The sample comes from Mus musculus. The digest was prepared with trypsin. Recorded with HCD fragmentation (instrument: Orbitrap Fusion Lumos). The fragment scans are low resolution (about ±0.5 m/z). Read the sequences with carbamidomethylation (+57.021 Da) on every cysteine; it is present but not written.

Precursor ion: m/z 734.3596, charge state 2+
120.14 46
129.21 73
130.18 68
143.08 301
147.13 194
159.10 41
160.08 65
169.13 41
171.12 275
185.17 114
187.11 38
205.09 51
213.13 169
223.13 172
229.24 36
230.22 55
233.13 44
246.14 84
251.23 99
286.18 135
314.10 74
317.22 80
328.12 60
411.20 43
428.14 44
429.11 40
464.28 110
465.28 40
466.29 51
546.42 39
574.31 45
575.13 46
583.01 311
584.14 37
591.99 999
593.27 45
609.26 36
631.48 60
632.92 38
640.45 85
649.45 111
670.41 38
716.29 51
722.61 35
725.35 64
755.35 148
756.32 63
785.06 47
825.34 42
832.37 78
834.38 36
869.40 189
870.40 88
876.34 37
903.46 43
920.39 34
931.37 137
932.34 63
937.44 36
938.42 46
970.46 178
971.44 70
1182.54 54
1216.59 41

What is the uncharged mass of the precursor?
Evaluating 2 × (m/z − 1.00728) gives 1466.705 Da.

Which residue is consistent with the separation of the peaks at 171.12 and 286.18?
The gap equals 115.06 and corresponds to aspartate (D), which has a residue mass of 115.03.

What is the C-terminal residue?
K, that is, lysine.

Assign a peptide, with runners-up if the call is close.
GLDPDTNYQFAVK - firm

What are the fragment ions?
147.13 y1
246.14 y2
317.22 y3
464.28 y4
755.35 y6
869.40 y7
970.46 y8
1182.54 y10
591.99 y10^2
649.45 y11^2
171.12 b2
286.18 b3
876.34 b8
574.31 y5-18
583.01 y10-18^2
640.45 y11-18^2
143.08 a2
725.35 precursor-18^2
120.14 Imm-F
465.28 y4 13C
756.32 y6 13C
870.40 y7 13C
971.44 y8 13C

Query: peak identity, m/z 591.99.
The peak at m/z 591.99 is assigned to y10^2, which represents the last 10 residues (PDTNYQFAVK), charge 2+.